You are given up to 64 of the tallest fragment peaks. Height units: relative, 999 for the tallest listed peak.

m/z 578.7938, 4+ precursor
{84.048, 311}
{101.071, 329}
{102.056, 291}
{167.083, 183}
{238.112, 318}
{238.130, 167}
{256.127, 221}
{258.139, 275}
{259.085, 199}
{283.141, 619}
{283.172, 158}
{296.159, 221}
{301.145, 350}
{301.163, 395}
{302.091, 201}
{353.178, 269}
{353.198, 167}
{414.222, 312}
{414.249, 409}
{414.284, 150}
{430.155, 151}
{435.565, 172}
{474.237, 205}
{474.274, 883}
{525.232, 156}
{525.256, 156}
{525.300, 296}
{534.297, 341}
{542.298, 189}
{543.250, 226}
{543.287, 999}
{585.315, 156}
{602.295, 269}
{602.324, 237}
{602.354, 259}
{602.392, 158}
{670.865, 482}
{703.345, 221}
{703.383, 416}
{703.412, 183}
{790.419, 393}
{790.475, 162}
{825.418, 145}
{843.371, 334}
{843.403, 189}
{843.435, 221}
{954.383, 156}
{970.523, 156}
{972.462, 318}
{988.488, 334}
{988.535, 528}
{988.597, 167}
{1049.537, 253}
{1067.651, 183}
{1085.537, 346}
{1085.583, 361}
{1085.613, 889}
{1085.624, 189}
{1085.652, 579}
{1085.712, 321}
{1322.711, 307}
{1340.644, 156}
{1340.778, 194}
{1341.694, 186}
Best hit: ATQLQGDEEPSAPPTSTQAQQK
ID confidence: firm, 99%
Not ruled out: none in contention
Elemental formula: C95H154N28O39
Calculated mass: 2311.0928 Da
Error: +23.0 ppm
Explained intensity: 52%
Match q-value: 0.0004
Residues whose order the peaks leave open: A1-Q3, G6-E8, P10-A12, P14-T15, A19-K22
Assigned peaks: 474.274: y4 | 602.324: y5 | 703.383: y6 | 790.419: y7 | 988.488: y9 | 1085.537: y10 | 543.287: y10++ | 1340.644: y13 | 670.865: y13++ | 301.145: b3 | 414.222: b4 | 542.298: b5 | 843.371: b8 | 972.462: b9 | 258.139: y2-NH3 | 585.315: y5-NH3 | 970.523: y9-H2O | 534.297: y10-H2O++ | 1322.711: y13-H2O | 283.141: b3-H2O | 525.256: b5-NH3 | 954.383: b9-H2O | 256.127: int PSA | 296.159: int PPT | 353.178: int PSAP | 430.155: int QGDE | 84.048: imm E-H2O | 101.071: imm Q | 102.056: imm E

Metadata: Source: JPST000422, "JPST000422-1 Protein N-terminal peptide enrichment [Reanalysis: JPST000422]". The digestion used trypsin. Mass spectrometer used: Orbitrap Fusion Lumos.